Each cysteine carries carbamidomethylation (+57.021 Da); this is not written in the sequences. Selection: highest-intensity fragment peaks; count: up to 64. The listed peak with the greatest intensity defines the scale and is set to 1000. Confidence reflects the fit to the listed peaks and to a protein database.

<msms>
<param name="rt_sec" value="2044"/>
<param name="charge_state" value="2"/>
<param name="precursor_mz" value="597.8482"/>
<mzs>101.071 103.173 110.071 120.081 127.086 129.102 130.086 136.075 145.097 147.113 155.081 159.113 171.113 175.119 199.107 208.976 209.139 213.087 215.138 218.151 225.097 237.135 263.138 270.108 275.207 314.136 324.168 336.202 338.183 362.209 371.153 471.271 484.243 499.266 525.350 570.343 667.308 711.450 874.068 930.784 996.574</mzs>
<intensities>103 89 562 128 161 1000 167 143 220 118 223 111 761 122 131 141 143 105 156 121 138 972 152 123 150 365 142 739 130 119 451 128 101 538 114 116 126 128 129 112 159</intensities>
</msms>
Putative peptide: [Delta:H(2)C(2)]-TADGIVSHLKK
Certainty: probable
Modifications: an acetaldehyde adduct on the N-terminus; Monoisotopic mass: 1193.6768 Da; Intensity explained: 46%; Cleavages seen: 7 of 10; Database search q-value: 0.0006; Protein match: Protein disulfide-isomerase A3 (PDIA3, P30101); Species: Homo sapiens; Observed mass: 1193.682 Da; Stretches of unproven order: T1-A2, V6-S7, H8-L9
Fragment ions:
ion	m/z
imm. H	110.071
y1-H2O	129.102
y1-NH3	130.086
y1	147.113
a2	171.113
b2	199.107
y2	275.207
b3	314.136
int VSH	324.168
int SHL	338.183
b4	371.153
b5	484.243
y4	525.350
y6	711.450
y9	996.574

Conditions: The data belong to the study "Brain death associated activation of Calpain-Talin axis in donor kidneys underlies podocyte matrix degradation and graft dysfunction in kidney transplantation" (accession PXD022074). Source species: Homo sapiens. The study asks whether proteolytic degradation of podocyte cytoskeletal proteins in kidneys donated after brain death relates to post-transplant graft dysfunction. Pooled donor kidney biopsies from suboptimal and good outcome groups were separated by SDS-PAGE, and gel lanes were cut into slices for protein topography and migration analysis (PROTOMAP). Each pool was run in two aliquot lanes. The proteins were cleaved with trypsin. Instrument: Q Exactive HF.